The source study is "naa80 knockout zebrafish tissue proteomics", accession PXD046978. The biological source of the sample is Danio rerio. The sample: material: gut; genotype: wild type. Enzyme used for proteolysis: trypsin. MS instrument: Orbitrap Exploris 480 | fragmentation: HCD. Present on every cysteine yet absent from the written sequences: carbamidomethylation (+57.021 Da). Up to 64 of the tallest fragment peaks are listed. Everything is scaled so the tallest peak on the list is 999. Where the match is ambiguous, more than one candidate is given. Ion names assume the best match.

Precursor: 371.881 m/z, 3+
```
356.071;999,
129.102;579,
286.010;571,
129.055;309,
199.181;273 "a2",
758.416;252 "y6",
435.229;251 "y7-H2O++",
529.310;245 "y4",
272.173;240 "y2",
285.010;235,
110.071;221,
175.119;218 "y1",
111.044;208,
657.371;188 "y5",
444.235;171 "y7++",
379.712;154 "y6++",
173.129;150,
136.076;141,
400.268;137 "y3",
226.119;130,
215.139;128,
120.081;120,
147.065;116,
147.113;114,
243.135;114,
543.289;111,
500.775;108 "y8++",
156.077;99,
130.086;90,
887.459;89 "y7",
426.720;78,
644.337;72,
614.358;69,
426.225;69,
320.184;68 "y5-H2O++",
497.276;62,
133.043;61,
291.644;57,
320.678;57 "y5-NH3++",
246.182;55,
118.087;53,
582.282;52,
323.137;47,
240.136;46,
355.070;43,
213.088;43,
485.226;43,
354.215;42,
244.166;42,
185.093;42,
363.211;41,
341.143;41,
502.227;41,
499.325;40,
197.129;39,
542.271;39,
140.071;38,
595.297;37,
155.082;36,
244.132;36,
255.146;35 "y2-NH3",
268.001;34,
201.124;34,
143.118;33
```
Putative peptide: LIETQEKPR (secure)
Modifications: none; Share of listed intensity explained: 30%; Protein: Spectrin beta chain (sptbn1, A0AB13A3L2); Position in protein: 1853-1861; Species: Danio rerio; Order not fixed by the main ion series: none